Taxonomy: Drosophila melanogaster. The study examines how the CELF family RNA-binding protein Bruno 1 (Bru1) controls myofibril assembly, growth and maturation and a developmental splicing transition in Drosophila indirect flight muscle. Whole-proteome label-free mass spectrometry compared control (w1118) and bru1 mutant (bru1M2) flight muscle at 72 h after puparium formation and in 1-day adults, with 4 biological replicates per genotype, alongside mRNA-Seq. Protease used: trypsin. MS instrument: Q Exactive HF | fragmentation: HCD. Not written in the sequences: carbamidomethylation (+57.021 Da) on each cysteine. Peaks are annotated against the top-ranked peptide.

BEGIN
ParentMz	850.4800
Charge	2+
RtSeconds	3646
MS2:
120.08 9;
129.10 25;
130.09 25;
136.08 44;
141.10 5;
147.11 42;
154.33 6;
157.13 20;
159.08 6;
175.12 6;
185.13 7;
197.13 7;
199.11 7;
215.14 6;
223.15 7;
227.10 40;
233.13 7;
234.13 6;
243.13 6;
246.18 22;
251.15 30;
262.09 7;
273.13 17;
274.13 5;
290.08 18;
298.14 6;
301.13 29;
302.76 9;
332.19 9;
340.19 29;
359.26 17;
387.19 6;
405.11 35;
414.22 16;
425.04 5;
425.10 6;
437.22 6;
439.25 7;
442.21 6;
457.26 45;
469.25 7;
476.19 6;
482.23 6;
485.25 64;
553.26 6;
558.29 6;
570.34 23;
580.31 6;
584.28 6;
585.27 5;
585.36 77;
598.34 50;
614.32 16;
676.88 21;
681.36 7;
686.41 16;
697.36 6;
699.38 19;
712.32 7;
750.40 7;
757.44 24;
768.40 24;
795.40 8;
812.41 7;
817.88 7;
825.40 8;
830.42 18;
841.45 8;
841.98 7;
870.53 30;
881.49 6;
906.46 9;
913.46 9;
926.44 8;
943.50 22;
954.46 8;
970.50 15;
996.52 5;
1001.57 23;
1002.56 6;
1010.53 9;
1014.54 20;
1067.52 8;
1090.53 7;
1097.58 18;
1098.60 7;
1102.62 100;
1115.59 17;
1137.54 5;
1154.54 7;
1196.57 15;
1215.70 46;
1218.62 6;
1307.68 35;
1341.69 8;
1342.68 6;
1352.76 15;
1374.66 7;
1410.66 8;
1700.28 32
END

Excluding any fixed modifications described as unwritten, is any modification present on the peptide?
No, none.

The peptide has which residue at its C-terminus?
K, that is, lysine.

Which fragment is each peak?
147.11 y1, 246.18 y2, 359.26 y3, 585.36 y5, 686.41 y6, 757.44 y7, 870.53 y8, 1001.57 y9, 1102.62 y10, 1215.70 y11, 1352.76 y12, 676.88 y12 2+, 185.13 b2, 485.25 b4, 598.34 b5, 699.38 b6, 830.42 b7, 943.50 b8, 1014.54 b9, 1115.59 b10, 558.29 b10 2+, 1341.69 b12, 129.10 y1-H2O, 130.09 y1-NH3, 812.41 b7-H2O, 1097.58 b10-H2O, 157.13 a2, 457.26 a4, 570.34 a5, 197.13 LT-H2O internal, 199.11 TP internal, 215.14 LT internal, 223.15 HL-CO internal, 227.10 PE internal, 243.13 EL internal, 251.15 HL internal, 273.13 YH-CO internal, 301.13 YH internal, 340.19 PEL internal, 414.22 IYH internal, 439.25 PELV internal, 136.08 imm(Y)

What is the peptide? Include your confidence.
AIYHLTMLATPELVK (high)